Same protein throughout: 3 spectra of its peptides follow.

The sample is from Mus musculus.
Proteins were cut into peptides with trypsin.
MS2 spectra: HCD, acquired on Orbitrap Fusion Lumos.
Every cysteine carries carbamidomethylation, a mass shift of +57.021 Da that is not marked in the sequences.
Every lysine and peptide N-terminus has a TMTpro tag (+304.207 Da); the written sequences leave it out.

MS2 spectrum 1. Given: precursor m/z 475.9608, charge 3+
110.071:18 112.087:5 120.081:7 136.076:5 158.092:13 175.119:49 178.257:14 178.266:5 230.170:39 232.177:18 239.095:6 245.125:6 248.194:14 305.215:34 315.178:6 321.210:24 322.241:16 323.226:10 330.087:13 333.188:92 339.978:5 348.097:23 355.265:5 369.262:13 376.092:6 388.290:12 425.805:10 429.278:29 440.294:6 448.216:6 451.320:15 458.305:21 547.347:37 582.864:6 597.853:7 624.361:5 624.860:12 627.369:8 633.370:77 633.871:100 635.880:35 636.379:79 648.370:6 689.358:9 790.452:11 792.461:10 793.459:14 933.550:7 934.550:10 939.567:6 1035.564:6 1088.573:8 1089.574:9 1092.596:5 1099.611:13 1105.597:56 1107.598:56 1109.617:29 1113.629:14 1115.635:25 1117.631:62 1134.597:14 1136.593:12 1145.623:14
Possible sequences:
1. KLQDASR (very high)
Fragment annotation:
- 175.119: y1
- 333.188: y3
- 448.216: y4
- 689.358: y6
- 369.262: b1++
- 425.805: b2++
- 547.347: b4++
- 582.864: b5++
- 158.092: y1-NH3
- 245.125: y2-NH3
- 315.178: y3-H2O
- 112.087: Imm-R-NH3
- 305.215: tag ion

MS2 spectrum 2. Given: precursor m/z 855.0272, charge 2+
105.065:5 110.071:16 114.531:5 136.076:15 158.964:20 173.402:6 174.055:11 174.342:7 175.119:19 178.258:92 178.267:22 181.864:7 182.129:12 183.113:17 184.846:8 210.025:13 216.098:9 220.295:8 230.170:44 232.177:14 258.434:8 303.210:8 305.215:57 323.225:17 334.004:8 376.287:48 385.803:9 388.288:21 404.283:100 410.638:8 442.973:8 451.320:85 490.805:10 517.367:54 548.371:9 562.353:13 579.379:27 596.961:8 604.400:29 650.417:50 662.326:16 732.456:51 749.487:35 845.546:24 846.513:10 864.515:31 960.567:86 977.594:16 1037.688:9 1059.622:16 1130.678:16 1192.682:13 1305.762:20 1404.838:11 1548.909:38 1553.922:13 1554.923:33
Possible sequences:
1. VLSQIDVAQK (very high)
Fragment annotation:
- 451.320: y1
- 579.379: y2
- 650.417: y3
- 749.487: y4
- 864.515: y5
- 977.594: y6
- 1192.682: y8
- 1305.762: y9
- 404.283: b1
- 517.367: b2
- 604.400: b3
- 732.456: b4
- 845.546: b5
- 960.567: b6
- 1130.678: b8
- 562.353: y2-NH3
- 376.287: a1
- 846.513: precursor-NH3++
- 216.098: SQ internal
- 305.215: tag ion

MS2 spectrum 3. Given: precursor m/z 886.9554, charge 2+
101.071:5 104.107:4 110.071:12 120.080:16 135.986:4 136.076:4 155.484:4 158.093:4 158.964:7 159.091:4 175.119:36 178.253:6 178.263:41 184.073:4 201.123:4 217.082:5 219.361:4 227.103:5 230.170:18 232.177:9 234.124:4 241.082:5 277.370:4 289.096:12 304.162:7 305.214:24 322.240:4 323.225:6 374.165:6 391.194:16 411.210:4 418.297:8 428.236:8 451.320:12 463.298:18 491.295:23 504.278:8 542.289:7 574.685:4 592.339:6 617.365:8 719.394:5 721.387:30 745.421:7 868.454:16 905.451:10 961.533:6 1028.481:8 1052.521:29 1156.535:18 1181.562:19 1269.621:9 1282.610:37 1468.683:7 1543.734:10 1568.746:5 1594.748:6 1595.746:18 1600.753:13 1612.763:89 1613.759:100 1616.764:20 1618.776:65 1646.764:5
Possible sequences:
1. WTEFCQLLSER (very high)
Fragment annotation:
- 175.119: y1
- 304.162: y2
- 391.194: y3
- 504.278: y4
- 617.365: y5
- 745.421: y6
- 905.451: y7
- 1052.521: y8
- 1181.562: y9
- 1282.610: y10
- 491.295: b1
- 592.339: b2
- 721.387: b3
- 868.454: b4
- 1028.481: b5
- 1156.535: b6
- 1269.621: b7
- 158.093: y1-NH3
- 374.165: y3-NH3
- 463.298: a1
- 101.071: Imm-Q
- 120.080: Imm-F
- 159.091: Imm-W
- 305.214: tag ion

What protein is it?
Dystrophin (Dmd, P11531).